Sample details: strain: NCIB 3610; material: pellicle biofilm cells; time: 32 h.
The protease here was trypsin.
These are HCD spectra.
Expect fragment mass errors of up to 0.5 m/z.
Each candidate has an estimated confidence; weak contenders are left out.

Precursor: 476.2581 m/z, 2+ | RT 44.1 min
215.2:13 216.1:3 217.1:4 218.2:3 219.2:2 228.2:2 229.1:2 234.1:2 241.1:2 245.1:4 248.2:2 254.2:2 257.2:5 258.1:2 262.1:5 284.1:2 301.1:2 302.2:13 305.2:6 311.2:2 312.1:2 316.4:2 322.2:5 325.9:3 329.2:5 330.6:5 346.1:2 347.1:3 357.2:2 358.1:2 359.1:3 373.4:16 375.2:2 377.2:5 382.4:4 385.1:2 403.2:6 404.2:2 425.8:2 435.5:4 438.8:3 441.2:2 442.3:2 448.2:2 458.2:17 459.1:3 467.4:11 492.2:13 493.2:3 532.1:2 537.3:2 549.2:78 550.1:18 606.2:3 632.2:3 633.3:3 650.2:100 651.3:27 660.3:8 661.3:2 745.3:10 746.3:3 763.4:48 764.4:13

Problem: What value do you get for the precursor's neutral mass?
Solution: The m/z less the proton mass (1.00728), all multiplied by 2, is 950.502 Da.

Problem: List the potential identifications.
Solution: {"GMLTGGLFR": "99%"}

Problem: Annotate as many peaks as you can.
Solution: 302.2 [b3], 305.2 [y2-NH3], 322.2 [y2], 373.4 [y7-H2O 2+], 403.2 [b4], 404.2 [b4 13C], 442.3 [b5-H2O], 467.4 [p-H2O 2+], 492.2 [y4], 493.2 [y4 13C], 549.2 [y5], 550.1 [y5 13C], 633.3 [y6-NH3], 650.2 [y6], 651.3 [y6 13C], 763.4 [y7], 764.4 [y7 13C]

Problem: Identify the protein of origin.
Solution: Bacillopeptidase F (bpr, P16397), residues 1028 to 1036.

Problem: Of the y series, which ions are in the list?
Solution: y2, y4, y5, y6 and y7.